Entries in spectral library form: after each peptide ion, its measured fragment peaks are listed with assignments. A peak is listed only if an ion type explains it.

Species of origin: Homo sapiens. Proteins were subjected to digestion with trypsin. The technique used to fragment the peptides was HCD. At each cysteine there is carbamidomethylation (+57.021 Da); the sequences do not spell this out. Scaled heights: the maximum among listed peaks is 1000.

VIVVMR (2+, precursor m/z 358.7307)
617.385 <145> y5
504.299 <1000> y4
487.272 <16> y4-NH3
405.230 <198> y3
388.201 <27> y3-NH3
306.159 <53> y2
289.134 <155> y2-NH3
213.161 <164> b2
199.145 <45> internal-VV
185.166 <582> a2
175.120 <206> y1
171.150 <55> internal-VV-CO
158.093 <43> y1-NH3
Confidence: 0.98

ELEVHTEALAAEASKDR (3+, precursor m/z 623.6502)
1093.556 <81> b10
1075.540 <76> b10-H2O
1022.516 <110> b9
1004.509 <122> b9-H2O
909.436 <195> b8
891.420 <187> b8-H2O
847.430 <208> y8
820.393 <54> b7-H2O
814.409 <197> y15(2+) isotope
813.908 <141> y15(2+)
776.391 <313> y7
749.890 <128> y14(2+) isotope
749.387 <98> y14(2+)
705.355 <338> y6
699.853 <379> y13(2+)
690.851 <119> y13-H2O(2+)
631.321 <151> y12(2+)
617.981 <1000> prec-NH3(3+)
617.648 <760> prec-H2O(3+)
576.312 <363> y5
547.278 <64> b10(2+)
543.275 <76> y15(3+) isotope
542.938 <55> y15(3+)
511.762 <57> b9(2+)
505.274 <264> y4
499.931 <75> y14(3+)
424.216 <155> y8(2+)
418.240 <62> y3
388.699 <200> y7(2+)
372.177 <114> b3
354.165 <64> b3-H2O
353.181 <94> y6(2+)
344.173 <90> y6-H2O(2+)
343.160 <61> internal-AAEA
288.660 <93> y5(2+)
243.134 <130> b2
225.123 <109> b2-H2O
215.139 <266> a2
201.087 <68> internal-EA
175.119 <182> y1
110.072 <76> immonium H
102.055 <127> a1
Confidence: 0.99

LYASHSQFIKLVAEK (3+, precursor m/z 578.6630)
1162.697 <216> y10
1075.669 <86> y9
1058.632 <39> y9-NH3
1047.534 <77> b9
947.604 <96> y8
934.452 <167> b8
811.450 <441> y14(2+) isotope
810.948 <395> y14(2+)
802.441 <73> y14-NH3(2+)
801.945 <35> y14-H2O(2+)
800.530 <93> y7
787.385 <48> b7
729.415 <901> y13(2+)
720.409 <178> y13-H2O(2+)
693.896 <329> y12(2+)
687.448 <212> y6
684.890 <68> y12-H2O(2+)
650.380 <279> y11(2+)
641.376 <124> y11-H2O(2+)
581.850 <100> y10(2+)
559.349 <198> y5
540.968 <133> y14(3+)
486.613 <49> y13(3+)
462.932 <92> y12(3+)
446.265 <167> y4
412.296 <51> internal-KLVA
383.168 <59> internal-ASHS
347.195 <303> y3
296.138 <96> internal-ASH
278.127 <66> internal-ASH-H2O
277.157 <298> b2
276.159 <109> y2
258.146 <92> y2-H2O
249.162 <1000> a2
225.100 <155> internal-SH
216.100 <35> internal-SQ
197.105 <40> internal-SH-CO
147.114 <209> y1
136.077 <828> immonium Y
130.088 <139> y1-NH3
129.103 <299> y1-H2O
120.082 <57> immonium F
110.072 <153> immonium H
Confidence: 0.99